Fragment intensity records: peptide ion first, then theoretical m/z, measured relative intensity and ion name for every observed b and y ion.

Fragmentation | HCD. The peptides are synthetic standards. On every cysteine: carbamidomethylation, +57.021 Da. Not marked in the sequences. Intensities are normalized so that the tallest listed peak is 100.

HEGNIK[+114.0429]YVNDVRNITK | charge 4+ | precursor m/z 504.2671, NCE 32
147.113 16 y1
248.160 12 y2
267.109 20 b2
324.130 3 b3
365.732 62 y6^2
397.201 6 b6^2
423.246 2 y7^2
438.173 41 b4
475.287 2 y4
478.733 1 b7^2
480.267 16 y8^2
488.604 2 y11^3
513.927 2 b12^3
526.298 3 y12^3
528.267 1 b8^2
529.801 34 y9^2
551.257 43 b5
551.941 2 b13^3
611.333 100 y10^2
631.389 4 y5
642.802 1 b10^2
730.457 9 y6
732.402 13 y11^2
770.387 1 b12^2
793.395 5 b6
827.408 1 b13^2
845.484 4 y7
956.458 2 b7
959.527 17 y8
1058.595 5 y9

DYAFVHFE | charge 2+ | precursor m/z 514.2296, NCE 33
148.060 11 y1
279.098 65 b2
295.129 20 y2
339.666 2 y5^2
350.135 18 b3
432.188 100 y3
497.203 2 b4
531.256 28 y4
678.325 28 y5
749.362 57 y6

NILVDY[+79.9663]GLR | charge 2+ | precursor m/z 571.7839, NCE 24
175.119 2 y1
228.134 49 b2
341.218 26 b3
345.224 2 y3
401.678 1 y6^2
440.287 4 b4
458.220 9 y7^2
514.762 2 y8^2
588.254 6 y4
703.281 30 y5
802.349 61 y6
915.434 100 y7

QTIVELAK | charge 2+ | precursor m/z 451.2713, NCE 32
147.113 38 y1
218.150 41 y2
230.114 7 b2
331.234 33 y3
336.718 3 y6^2
343.198 3 b3
442.266 100 b4
460.277 52 y4
559.345 76 y5
672.429 32 y6
755.430 2 b7
773.477 8 y7

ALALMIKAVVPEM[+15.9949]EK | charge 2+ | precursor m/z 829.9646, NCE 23
147.113 4 y1
256.166 8 b3
369.250 15 b4
423.191 12 y3
500.290 39 b5
552.233 6 y4
580.323 5 y10^2
613.374 33 b6
645.843 11 y11^2
649.286 100 y5
702.385 10 y12^2
737.904 14 y13^2
741.469 10 b7
748.355 26 y6
794.446 8 y14^2
812.506 24 b8
847.423 30 y7
911.575 34 b9
918.460 61 y8
1010.643 84 b10
1046.555 42 y9
1159.639 24 y10
1236.738 5 b12
1290.680 20 y11
1512.816 5 b14